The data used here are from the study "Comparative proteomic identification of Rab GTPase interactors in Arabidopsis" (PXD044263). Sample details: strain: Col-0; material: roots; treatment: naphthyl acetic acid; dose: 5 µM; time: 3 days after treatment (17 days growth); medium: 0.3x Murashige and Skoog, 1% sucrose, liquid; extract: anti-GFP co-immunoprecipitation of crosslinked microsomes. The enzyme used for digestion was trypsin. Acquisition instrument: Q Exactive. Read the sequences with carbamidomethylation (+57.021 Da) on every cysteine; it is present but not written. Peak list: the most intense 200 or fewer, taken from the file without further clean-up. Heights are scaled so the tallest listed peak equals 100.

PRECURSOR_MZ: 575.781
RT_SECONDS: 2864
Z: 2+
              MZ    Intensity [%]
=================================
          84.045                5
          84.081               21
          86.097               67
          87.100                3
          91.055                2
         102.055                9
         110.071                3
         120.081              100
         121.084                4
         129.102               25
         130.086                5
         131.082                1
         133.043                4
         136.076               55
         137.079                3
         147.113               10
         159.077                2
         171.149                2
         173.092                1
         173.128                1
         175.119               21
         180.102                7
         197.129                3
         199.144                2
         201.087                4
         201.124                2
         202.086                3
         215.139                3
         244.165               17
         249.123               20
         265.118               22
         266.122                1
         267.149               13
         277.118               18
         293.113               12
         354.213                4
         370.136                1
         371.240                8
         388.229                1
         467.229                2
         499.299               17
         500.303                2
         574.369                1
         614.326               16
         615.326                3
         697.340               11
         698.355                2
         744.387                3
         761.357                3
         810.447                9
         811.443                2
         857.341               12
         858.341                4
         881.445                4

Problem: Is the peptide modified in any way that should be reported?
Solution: Yes (oxidation on M4).

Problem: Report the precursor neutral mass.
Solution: M = (m/z − 1.00728) × 2 = 1149.547 Da.

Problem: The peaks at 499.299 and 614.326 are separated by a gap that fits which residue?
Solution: The residue matching the gap of 115.027 is aspartate (D), residue mass 115.027.

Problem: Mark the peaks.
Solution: 175.119 y1 | 371.240 y3 | 499.299 y5 | 614.326 y6 | 761.357 y7 | 277.118 b2 | 354.213 y3-17 | 810.447 y8-64 | 249.123 a2 | 197.129 int(PV) | 84.045 immonium E-18 | 86.097 immonium L/I | 102.055 immonium E | 120.081 immonium F | 87.100 immonium L/I+i | 121.084 immonium F+i | 500.303 y5+i | 615.326 y6+i

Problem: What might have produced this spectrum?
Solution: FELM[Oxidation]DGAPVR
Estimated probability: 99%
Next best: none found

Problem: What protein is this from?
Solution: Vacuolar protein sorting-associated protein 26A (VPS26A, Q9FJD0), residues 233 to 242.

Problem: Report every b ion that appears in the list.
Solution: b2.

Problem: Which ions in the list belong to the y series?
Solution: y1, y3, y5, y6 and y7.